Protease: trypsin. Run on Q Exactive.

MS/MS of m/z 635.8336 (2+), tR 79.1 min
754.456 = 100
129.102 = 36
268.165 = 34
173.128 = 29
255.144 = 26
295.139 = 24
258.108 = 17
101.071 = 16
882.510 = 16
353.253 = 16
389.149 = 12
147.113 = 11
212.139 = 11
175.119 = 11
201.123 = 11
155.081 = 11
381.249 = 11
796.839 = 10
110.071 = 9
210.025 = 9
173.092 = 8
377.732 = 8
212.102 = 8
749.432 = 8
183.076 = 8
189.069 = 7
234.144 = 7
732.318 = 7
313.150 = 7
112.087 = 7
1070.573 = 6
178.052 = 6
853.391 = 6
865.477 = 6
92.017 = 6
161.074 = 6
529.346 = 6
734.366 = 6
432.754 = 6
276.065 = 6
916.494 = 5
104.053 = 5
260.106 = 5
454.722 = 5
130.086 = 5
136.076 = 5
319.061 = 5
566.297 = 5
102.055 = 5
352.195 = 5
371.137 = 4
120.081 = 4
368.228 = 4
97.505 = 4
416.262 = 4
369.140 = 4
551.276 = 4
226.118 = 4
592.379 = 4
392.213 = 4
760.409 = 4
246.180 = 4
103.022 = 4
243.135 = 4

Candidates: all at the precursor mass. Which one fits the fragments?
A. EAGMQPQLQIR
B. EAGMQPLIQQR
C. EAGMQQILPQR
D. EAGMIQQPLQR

Selected: A, EAGMQPQLQIR. Matched fragment ions of the b and y series: 9 for A, 7 for B, 7 for C and 6 for D.

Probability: 99%
Explained peaks: y1+ at 175.119; y3+ at 416.262; y4+ at 529.346; y6+ at 754.456; y6++ at 377.732; y7+ at 882.510; y9+ at 1070.573; b3+ at 258.108; b4+ at 389.149; b2-H2O+ at 183.076; b4-H2O+ at 371.137; a1+ at 102.055; a2+ at 173.092; internal-AGM at 260.106; immonium Q at 101.071; immonium M at 104.053; immonium R-NH3 at 112.087